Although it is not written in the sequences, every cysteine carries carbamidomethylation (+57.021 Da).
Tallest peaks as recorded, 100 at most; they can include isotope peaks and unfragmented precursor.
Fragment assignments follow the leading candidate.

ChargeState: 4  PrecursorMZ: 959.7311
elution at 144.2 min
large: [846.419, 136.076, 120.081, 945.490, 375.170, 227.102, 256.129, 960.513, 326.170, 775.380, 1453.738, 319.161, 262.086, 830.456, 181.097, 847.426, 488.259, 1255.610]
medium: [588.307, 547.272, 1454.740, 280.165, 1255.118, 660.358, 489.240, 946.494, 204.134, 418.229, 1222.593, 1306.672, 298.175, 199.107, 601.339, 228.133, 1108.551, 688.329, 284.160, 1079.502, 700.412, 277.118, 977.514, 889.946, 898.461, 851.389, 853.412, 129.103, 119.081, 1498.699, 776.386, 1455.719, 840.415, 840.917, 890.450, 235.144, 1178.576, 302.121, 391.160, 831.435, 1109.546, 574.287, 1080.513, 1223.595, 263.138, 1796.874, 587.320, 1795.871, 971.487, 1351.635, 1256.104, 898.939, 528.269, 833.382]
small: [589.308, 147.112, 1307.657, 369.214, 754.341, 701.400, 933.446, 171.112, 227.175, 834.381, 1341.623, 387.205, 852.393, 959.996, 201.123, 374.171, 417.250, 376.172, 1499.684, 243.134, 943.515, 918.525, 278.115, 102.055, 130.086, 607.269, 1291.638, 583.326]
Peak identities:
147.112 → y(1)
204.134 → y(2)
319.161 → y(3)
418.229 → y(4)
547.272 → y(5)
660.358 → y(6)
775.380 → y(7)
846.419 → y(8)
945.490 → y(9)
1108.551 → y(10)
1222.593 → y(11)
1351.635 → y(12)
1498.699 → y(13)
1795.871 → y(16)
262.086 → b(2)
375.170 → b(3)
488.259 → b(4)
601.339 → b(5)
700.412 → b(6)
1306.672 → b(11)
1453.738 → b(12)
840.415 → b(14)²⁺
889.946 → b(15)²⁺
971.487 → b(16)²⁺
1307.657 → b(22)²⁺
129.103 → y(1)-H2O
130.086 → y(1)-NH3
583.326 → b(5)-H2O
171.112 → int VA
181.097 → int PT-H2O
199.107 → int PT
201.123 → int TV
227.102 → int PE
227.175 → int LL
235.144 → int VY-CO
243.134 → int IE
263.138 → int VY
277.118 → int EF
278.115 → int NY
280.165 → int VPT-H2O
298.175 → int VPT
326.170 → int PEV
374.171 → int EFP
387.205 → int CLL
391.160 → int FEN
574.287 → int PTVFE
688.329 → int PTVFEN
102.055 → imm E
120.081 → imm F
136.076 → imm Y
376.172 → b(3) 13C
776.386 → y(7) 13C
840.917 → b(14)²⁺ 13C
847.426 → y(8) 13C
890.450 → b(15)²⁺ 13C
946.494 → y(9) 13C
1109.546 → y(10) 13C
1223.595 → y(11) 13C
1454.740 → b(12) 13C
1796.874 → y(16) 13C
Hits: {"TCLLIVFSKDEFPEVYVPTVFENYVADIEVDGK": "very high, 99%"}
PTMs: only the fixed ones | Share of listed intensity explained: 70% | Protein match: Rho-related GTP-binding protein RhoB (Rhob, P62746) | Protein positions: 19-51 | Residues whose order the peaks leave open: T1-C2, F7-E11, P13-E14, P18-V20

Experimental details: Organism: Mus musculus. Conditions of this sample: genotype: wild type; material: forebrain; extract: integral membrane fraction (carbonate-extracted); time: adult. Proteins were subjected to digestion with trypsin.